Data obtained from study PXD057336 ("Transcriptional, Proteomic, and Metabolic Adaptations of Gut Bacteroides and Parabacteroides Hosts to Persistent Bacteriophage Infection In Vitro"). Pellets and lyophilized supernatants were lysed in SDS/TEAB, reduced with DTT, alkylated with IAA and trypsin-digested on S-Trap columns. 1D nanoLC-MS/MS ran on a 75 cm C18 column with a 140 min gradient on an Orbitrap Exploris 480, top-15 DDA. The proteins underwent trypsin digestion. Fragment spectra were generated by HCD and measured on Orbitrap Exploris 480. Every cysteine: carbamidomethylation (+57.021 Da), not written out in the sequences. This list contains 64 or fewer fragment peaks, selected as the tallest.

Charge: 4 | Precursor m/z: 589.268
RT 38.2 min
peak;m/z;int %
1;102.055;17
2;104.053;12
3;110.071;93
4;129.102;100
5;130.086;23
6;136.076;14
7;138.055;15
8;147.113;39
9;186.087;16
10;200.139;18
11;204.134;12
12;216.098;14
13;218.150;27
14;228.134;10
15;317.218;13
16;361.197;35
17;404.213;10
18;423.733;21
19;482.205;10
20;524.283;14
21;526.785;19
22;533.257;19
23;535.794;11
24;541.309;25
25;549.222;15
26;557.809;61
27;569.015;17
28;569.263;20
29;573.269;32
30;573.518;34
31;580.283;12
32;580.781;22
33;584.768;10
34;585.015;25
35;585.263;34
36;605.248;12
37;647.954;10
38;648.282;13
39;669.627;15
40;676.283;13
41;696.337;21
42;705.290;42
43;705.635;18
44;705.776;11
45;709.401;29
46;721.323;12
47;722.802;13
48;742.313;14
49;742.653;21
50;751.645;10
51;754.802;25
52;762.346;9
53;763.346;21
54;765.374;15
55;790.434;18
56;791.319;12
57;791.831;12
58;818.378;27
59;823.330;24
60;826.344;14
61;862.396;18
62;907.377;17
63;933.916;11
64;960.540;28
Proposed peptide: KANINPAHVDSEDHM[Oxidation]ESNMAK (confidence 0.65); alternatively KANINPAHVDSEDHMESNM[Oxidation]AK (confidence 0.25)
Positional isomers that this scan does not fully resolve.
Protein's organism: Bacteroides intestinalis
Interpreted peaks (first sequence):
- 147.113: y1 +K
- 218.150: y2 +A
- 826.344: y7
- 482.205: y8^2 +H
- 754.802: y13^2
- 823.330: y14^2 +H
- 549.222: y14^3
- 907.377: y16^2 +PA
- 605.248: y16^3
- 742.653: y20^3
- 200.139: b2 +KA
- 541.309: b5 +NIN
- 709.401: b7 +PA
- 423.733: b8^2 +H
- 696.337: b13^2
- 129.102: y1-H2O
- 130.086: y1-NH3
- 762.346: y7-CH4SO
- 722.802: y13-CH4SO^2
- 524.283: b5-NH3
- 573.269: precursor-CH4SO^4
- 584.768: precursor-H2O^4
- 585.015: precursor-NH3^4
- 102.055: imm. E
- 104.053: imm. M
- 110.071: imm. H
- 573.518: precursor-CH4SO^4 M+1
- 585.263: precursor-NH3^4 M+1
Probable second peptide in the scan: AM[Oxidation]GITKEDIGK (2+, m/z 589.81): y2 204.134, y3 317.218, y7 790.434, b8 862.396, y9 960.540